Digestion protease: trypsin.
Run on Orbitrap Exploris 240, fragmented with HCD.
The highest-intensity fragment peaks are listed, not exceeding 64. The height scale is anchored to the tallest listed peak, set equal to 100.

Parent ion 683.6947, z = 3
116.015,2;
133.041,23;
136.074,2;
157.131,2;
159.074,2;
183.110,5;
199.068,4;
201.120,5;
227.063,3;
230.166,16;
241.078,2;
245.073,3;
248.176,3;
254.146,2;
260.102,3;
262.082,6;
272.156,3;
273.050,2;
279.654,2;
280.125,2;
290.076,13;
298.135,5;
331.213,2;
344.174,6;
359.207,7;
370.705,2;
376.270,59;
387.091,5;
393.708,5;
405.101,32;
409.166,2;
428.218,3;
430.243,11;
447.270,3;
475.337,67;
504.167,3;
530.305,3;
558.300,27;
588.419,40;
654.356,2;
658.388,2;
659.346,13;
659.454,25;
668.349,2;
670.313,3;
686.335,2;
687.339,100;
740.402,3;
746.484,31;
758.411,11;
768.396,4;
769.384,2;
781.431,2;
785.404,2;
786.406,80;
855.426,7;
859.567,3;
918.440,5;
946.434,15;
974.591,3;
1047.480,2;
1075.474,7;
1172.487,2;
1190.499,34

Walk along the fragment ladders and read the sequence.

Precursor: m/z 683.6947; charge: 3+; neutral mass: 2048.062 Da.

Start at 19.018 (water plus a proton) and follow the y series from the C-terminus:
y1 376.270: +357.252 = K(+229.16)
y2 475.337: +99.067 = V
y3 588.419: +113.082 = L/I
y4 659.454: +71.035 = A
y5 746.484: +87.030 = S
y6 859.567: +113.083 = L/I
y7 974.591: +115.024 = D
What remains between the final y ion and the whole peptide (MH+)? 1074.48 = an open gap

Beginning at a proton (1.007), read the b ions from the N-terminus:
b1 359.207: +358.200 = E with the terminal +229.16
b2 430.243: +71.036 = A
b3 558.300: +128.057 = Q
b4 687.339: +129.039 = E
b5 786.406: +99.067 = V
b6 946.434: +160.028 = C(+57.02)
b7 1075.474: +129.040 = E
b8 1190.499: +115.025 = D

(+229.16)-EAQEVC(+57.02)EDLSALVK(+229.16) matches; calculated mass 2048.087 Da. These steps cannot tell L from I.

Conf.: high, 99%
Labelled peaks: 133.041 = C(cam) immonium; 159.074 = internal-SA; 183.110 = internal-LS-H2O; 201.120 = internal-LS; 227.063 = internal-ED-H2O; 230.166 = tag ion; 245.073 = internal-ED; 254.146 = internal-LSA-H2O; 260.102 = internal-VC(+57.02); 262.082 = internal-C(+57.02)E-CO; 272.156 = internal-LSA; 290.076 = internal-C(+57.02)E; 331.213 = a1; 359.207 = b1; 376.270 = y1; 387.091 = internal-C(+57.02)ED-H2O; 405.101 = internal-C(+57.02)ED; 430.243 = b2; 475.337 = y2; 504.167 = internal-VC(+57.02)ED; 530.305 = a3; 558.300 = b3; 588.419 = y3; 659.346 = a4; 659.454 = y4; 670.313 = b4-NH3; 687.339 = b4; 746.484 = y5; 758.411 = a5; 768.396 = b5-H2O; 769.384 = b5-NH3; 786.406 = b5; 859.567 = y6; 918.440 = a6; 946.434 = b6; 974.591 = y7; 1047.480 = a7; 1075.474 = b7; 1172.487 = b8-H2O; 1190.499 = b8